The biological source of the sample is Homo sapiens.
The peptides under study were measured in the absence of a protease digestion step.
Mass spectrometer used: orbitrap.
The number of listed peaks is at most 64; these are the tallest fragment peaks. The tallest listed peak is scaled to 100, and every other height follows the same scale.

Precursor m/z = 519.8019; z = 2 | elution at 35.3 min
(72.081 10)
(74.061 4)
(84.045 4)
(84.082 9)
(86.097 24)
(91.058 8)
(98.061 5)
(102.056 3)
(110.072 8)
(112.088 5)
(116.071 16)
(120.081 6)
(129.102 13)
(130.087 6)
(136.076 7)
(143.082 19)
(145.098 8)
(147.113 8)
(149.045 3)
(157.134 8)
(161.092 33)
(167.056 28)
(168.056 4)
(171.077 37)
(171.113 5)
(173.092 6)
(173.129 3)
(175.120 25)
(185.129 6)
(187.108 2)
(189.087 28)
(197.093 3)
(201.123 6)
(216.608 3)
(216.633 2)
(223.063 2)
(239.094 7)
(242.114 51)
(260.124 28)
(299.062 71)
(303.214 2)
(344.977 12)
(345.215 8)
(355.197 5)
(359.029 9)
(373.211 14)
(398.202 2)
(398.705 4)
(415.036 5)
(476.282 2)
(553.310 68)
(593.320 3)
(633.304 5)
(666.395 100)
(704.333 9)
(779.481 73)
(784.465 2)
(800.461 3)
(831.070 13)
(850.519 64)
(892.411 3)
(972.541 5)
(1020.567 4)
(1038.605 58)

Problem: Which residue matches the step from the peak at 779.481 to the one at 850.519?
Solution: Observed difference: 71.038. Matching residue: alanine (A). Residue mass: 71.037.

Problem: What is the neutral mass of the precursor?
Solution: 1037.589 Da, where the mass equals 2 times (m/z − 1.00728).

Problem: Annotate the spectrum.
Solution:
mz,ion
175.12,y1+ +R
303.21,y2+ +K
553.31,y4+ +YS
666.40,y5+ +L
779.48,y6+ +L
850.52,y7+ +A
476.28,y8++ +T
189.09,b2+ +ST
260.12,b3+ +A
373.21,b4+ +L
171.08,b2-H2O+
242.11,b3-H2O+
355.20,b4-H2O+
161.09,a2+
345.22,a4+
145.10,int(TA-CO)
157.13,int(AL-CO)
173.09,int(TA)
185.13,int(AL)
74.06,imm T
84.08,imm K-NH3
86.10,imm L/I
112.09,imm R-NH3
136.08,imm Y

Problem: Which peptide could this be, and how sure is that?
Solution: STALLYSKR - confident, 99%